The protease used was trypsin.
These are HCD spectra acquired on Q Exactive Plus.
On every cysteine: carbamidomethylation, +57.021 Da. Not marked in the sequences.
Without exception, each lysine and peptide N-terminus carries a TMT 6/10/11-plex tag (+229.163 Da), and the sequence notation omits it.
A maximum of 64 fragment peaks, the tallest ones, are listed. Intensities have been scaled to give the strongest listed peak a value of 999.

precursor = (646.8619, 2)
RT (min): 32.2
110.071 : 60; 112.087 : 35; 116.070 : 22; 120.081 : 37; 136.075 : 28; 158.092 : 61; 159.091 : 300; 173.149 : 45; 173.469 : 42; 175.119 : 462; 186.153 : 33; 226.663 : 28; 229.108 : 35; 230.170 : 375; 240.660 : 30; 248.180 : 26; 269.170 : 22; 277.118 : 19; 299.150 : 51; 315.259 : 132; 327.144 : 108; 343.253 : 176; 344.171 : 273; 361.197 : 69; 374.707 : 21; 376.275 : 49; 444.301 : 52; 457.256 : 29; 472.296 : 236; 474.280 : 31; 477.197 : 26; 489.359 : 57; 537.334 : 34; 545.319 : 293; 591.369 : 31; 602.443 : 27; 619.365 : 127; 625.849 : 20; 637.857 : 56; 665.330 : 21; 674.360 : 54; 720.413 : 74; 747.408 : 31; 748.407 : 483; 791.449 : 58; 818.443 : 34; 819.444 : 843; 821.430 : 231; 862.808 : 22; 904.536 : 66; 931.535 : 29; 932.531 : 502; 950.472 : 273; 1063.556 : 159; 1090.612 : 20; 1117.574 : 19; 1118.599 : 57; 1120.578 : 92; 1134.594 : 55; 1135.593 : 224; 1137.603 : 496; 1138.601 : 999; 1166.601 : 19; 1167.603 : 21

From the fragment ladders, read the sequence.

At charge 2+, a precursor m/z of 646.8619 gives a neutral mass of 1291.709 Da.

The y ions, taken from the C-terminus, build up from water plus a proton (19.018):
y1 175.119: +156.101 = R
y2 361.197: +186.078 = W
y3 474.280: +113.083 = L/I
y4 545.319: +71.039 = A
y5 674.360: +129.041 = E
y6 821.430: +147.070 = F
y7 950.472: +129.042 = E
Intact peptide (MH+) less the final y ion: 342.24 = L/I with the terminal +229.16

b series, read from the N-terminus, beginning at a proton (1.007):
b1 343.253: +342.246 = L/I with the terminal +229.16
b2 472.296: +129.043 = E
b3 619.365: +147.069 = F
b4 748.407: +129.042 = E
b5 819.444: +71.037 = A
b6 932.531: +113.087 = L/I
b7 1118.599: +186.068 = W
The last b ion falls 156.11 short of MH+ minus water, which corresponds to R

The match is the peptide LEFEAIWR. Its calculated mass is 1291.713 Da. These steps cannot tell L from I.

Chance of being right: 0.99
Peak annotations: b5+ 819.44, b6+ 932.53, b4+ 748.41, y1+ 175.12, intact tag 230.17, imm(W) 159.09, y4+ 545.32, y2-NH3+ 344.17, y7+ 950.47, b2+ 472.30, y6+ 821.43, b1+ 343.25, a1+ 315.26, b3+ 619.37, a4+ 720.41, y2+ 361.20, a6+ 904.54, y1-NH3+ 158.09, a5+ 791.45, b7+ 1118.60, precursor-H2O++ 637.86, y5+ 674.36, a2+ 444.30, imm(F) 120.08, imm(R-NH3) 112.09, a3+ 591.37, y3+ 474.28, y3-NH3+ 457.26, EFEA internal 477.20, a7+ 1090.61, EF internal 277.12